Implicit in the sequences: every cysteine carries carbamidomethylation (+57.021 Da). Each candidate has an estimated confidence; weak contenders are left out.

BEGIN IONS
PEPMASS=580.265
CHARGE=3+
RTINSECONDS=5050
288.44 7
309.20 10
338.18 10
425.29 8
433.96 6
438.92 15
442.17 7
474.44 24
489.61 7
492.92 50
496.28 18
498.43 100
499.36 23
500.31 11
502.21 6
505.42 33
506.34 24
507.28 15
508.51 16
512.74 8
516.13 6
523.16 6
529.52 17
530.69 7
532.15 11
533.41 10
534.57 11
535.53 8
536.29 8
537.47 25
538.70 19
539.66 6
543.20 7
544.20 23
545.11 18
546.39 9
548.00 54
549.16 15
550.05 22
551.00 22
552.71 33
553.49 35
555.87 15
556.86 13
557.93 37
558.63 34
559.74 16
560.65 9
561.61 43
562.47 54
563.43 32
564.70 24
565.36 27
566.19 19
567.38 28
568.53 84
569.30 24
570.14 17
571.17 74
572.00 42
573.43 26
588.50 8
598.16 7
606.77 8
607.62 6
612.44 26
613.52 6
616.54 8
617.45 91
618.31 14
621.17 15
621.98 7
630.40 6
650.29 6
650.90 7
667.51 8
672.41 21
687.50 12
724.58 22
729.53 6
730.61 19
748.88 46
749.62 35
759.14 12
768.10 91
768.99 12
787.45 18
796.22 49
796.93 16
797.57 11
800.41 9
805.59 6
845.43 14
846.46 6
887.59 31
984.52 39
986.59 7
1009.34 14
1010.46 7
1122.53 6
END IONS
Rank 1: FGSFCHSADILCYR(+6.02)
Certainty: very strong, 99%
Modifications: a heavy SILAC label on R14
Molecular formula: C70[13C]6H109N21O22S2
Intensity explained: 22%
Bonds covered: 9 of 13
Protein match: Nucleoporin NUP157 (NUP157, P40064)
Position in protein: 892-905
Neutral mass: 1737.773 Da
Fragment ions:
y8^2 502.21
b9^2 505.42
b10^2 561.61
y9^2 571.17
y4 617.45
y10^2 650.90
y11^2 724.58
y12^2 768.10
y13^2 796.22
y6 845.43
y6 M+1 846.46
b9 1009.34
b9 M+1 1010.46

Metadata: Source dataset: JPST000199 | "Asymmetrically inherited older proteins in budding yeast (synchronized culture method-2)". Origin (species): Saccharomyces cerevisiae. Conditions of this sample: run type: fraction series; material: daughter cells; time: one synchronized cell cycle from virgin G1 cells; fraction: 15. Cleaved with trypsin. The instrument used was LTQ Orbitrap. MS2 resolution: low (0.5 m/z tolerance).